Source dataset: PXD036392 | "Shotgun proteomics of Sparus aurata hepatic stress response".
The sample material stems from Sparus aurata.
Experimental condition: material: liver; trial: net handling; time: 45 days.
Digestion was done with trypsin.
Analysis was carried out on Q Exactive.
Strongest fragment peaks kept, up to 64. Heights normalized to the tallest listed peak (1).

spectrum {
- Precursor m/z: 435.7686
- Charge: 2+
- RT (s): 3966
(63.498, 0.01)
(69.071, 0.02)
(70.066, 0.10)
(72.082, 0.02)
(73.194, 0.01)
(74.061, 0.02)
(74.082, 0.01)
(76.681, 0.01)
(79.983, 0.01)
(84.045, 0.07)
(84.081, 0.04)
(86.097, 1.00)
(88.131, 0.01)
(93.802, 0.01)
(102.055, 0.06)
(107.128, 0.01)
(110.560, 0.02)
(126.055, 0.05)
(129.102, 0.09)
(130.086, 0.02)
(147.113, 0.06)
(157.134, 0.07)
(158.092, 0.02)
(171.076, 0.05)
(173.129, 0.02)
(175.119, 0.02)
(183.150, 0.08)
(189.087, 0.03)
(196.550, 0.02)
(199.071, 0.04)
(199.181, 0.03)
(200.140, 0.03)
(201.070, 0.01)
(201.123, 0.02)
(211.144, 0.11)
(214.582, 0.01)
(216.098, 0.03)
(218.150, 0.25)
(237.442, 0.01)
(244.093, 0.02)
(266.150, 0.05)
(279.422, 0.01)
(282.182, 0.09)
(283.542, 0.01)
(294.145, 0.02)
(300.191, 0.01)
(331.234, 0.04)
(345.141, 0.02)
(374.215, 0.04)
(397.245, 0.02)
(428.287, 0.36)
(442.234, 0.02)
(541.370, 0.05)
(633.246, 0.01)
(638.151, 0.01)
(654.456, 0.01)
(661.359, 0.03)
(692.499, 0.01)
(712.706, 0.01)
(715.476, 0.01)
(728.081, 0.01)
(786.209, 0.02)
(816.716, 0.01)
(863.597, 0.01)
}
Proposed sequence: ESLLPIAK
Match confidence: confident, 99%
Modified residues: none | Formula: C40H71N9O12 | Monoisotopic mass: 869.5222 Da | Error: +0.5 ppm | Bond coverage: 6 of 7 | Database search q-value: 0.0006 | Source protein: UTP--glucose-1-phosphate uridylyltransferase (UGP2, A0A671WT44) | Residues: 197-204 | Taxon: Sparus aurata | Neutral mass: 869.523 Da | Order taken from the database: E1-S2
Peak identities: 147.113 y(1); 218.150 y(2); 331.234 y(3); 428.287 y(4); 541.370 y(5); 654.456 y(6); 129.102 y(1)-H2O; 130.086 y(1)-NH3; 200.140 y(2)-H2O; 201.123 y(2)-NH3; 199.071 b(2)-H2O; 102.055 a(1); 189.087 a(2); 183.150 internal-LP-CO; 211.144 internal-LP; 282.182 internal-PIA; 70.066 imm. P; 84.045 imm. E-H2O; 84.081 imm. K-NH3; 86.097 imm. L/I